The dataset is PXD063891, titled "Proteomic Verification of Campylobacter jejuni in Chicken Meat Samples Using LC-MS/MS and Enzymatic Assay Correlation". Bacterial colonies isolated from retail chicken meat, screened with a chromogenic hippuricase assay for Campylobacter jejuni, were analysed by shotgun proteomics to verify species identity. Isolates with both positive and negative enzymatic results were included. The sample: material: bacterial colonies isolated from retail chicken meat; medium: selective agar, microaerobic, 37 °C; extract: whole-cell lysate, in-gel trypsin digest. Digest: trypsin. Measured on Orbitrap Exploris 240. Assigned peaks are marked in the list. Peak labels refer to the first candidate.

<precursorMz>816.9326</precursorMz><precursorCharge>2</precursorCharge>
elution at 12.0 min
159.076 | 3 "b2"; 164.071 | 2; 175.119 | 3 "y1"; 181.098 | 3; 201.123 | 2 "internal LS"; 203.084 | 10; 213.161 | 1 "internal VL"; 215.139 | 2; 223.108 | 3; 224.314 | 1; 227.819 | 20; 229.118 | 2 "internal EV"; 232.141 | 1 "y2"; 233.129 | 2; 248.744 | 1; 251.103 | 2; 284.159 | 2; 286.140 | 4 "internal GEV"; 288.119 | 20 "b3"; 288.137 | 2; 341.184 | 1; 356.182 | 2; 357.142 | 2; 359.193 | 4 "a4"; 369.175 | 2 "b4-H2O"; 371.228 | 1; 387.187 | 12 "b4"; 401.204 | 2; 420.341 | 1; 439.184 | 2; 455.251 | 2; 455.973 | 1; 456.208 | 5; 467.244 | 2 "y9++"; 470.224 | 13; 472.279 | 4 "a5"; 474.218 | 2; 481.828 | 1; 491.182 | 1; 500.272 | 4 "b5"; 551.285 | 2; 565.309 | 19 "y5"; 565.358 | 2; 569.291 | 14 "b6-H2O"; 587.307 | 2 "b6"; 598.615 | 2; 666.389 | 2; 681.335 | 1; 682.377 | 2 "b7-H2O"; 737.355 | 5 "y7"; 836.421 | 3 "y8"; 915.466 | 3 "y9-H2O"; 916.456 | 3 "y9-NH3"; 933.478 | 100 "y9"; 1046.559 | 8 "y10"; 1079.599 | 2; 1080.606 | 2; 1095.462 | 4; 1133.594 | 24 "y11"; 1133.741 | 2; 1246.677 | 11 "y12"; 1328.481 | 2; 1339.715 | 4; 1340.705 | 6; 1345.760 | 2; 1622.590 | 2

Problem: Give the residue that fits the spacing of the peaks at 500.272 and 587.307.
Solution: Peak-to-peak difference 87.035; matches serine (S), residue mass 87.032.

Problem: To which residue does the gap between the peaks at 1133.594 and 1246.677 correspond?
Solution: Gap 113.083: leucine or isoleucine (L/I), residue mass 113.084.

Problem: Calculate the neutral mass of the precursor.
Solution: It comes to 1631.851 Da, via (m/z − 1.00728) × 2.

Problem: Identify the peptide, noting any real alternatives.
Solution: TGEVLSIPVGDGYLGR [almost certain, 99%]

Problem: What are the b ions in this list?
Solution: b2, b3, b4, b5 and b6.

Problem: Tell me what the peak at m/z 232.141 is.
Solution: At m/z 232.141 the ion is y2, which denotes the last 2 residues (GR), charge 1+.